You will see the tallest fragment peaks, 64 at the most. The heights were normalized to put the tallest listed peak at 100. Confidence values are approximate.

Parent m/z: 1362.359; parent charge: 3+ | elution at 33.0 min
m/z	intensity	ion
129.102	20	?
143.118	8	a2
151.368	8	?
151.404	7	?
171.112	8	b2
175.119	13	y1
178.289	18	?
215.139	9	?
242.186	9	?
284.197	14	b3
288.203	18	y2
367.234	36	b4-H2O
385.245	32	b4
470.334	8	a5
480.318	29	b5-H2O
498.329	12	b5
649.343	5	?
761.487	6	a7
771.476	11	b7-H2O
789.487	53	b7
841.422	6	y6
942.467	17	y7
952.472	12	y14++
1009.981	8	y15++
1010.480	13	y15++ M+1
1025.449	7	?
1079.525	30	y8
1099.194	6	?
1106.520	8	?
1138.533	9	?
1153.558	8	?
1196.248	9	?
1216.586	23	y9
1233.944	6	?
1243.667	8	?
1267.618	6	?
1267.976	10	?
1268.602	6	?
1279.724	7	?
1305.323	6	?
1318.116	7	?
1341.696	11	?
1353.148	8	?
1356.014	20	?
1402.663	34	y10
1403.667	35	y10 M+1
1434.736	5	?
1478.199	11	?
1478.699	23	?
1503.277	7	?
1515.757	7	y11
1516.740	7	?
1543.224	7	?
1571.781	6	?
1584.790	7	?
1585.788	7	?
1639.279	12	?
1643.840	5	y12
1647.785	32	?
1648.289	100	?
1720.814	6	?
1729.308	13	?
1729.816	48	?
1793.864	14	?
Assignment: GILTLKYPIEHGIVTNW(ox)DDMEKIWHHTFYNELR [tentative] / GILTLKYPIEHGIVTNWDDM(ox)EKIWHHTFYNELR [doubtful] / GILTLKYPIEH(ox)GIVTNWDDMEKIWHHTFYNELR [doubtful] / GILTLKYP(ox)IEHGIVTNWDDMEKIWHHTFYNELR [doubtful]
The peaks do not settle the modification site.

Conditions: The sample originates from Mus musculus. Recorded for this sample: material: chromatoid body from testis; genotype: Smg6 germ-cell conditional knockout (Ngn3-Cre); extract: DDX4 immunoprecipitation (chromatoid body isolation). Digestion of the proteins employed trypsin. The measurements used LTQ Orbitrap Elite as the mass spectrometer and HCD for fragmentation.